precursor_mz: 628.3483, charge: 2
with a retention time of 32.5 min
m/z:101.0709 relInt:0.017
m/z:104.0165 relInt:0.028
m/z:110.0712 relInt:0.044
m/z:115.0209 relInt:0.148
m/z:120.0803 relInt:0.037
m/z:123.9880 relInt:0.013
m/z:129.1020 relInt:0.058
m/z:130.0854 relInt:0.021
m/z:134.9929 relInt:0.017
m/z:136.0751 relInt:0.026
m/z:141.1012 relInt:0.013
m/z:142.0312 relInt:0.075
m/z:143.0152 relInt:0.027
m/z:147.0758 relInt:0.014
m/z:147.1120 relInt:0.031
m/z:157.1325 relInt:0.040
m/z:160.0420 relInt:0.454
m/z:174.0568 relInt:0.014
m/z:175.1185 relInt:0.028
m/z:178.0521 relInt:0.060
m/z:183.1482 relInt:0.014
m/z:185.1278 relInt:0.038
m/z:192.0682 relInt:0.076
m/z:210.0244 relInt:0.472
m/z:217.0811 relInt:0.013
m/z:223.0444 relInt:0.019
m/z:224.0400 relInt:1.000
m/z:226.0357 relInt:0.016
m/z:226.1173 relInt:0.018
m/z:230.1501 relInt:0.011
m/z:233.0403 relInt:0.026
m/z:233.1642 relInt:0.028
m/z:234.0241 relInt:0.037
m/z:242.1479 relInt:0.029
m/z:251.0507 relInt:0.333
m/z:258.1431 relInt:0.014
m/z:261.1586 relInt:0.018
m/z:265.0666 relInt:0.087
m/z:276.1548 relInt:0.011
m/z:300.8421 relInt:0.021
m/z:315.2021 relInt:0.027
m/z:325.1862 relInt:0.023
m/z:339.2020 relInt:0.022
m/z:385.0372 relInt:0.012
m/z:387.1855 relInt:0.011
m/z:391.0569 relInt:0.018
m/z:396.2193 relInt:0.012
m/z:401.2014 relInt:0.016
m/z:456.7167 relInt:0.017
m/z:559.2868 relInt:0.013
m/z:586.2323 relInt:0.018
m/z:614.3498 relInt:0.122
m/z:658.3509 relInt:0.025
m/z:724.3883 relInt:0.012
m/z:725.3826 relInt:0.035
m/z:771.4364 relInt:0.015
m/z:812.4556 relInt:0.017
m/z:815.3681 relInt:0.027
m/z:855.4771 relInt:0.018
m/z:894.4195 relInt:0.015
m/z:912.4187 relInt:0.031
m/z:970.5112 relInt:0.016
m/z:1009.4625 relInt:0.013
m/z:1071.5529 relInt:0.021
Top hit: LATDLQPLQEK
Reliability: very likely
Calculated mass: 1254.6820 Da
Intensity explained: 12%
Cleavages seen: 6 of 10
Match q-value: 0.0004
Neutral mass: 1254.682 Da
Fragment assignments:
147.1120: y1
276.1548: y2
614.3498: y5
855.4771: y7
970.5112: y8
1071.5529: y9
185.1278: b2
401.2014: b4
129.1020: y1-H2O
130.0854: y1-NH3
258.1431: y2-H2O
387.1855: y3-NH3
724.3883: y6-H2O
725.3826: y6-NH3
157.1325: a2
101.0709: imm Q

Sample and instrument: The protein sample was treated with trypsin for digestion. Acquired on Q Exactive HF.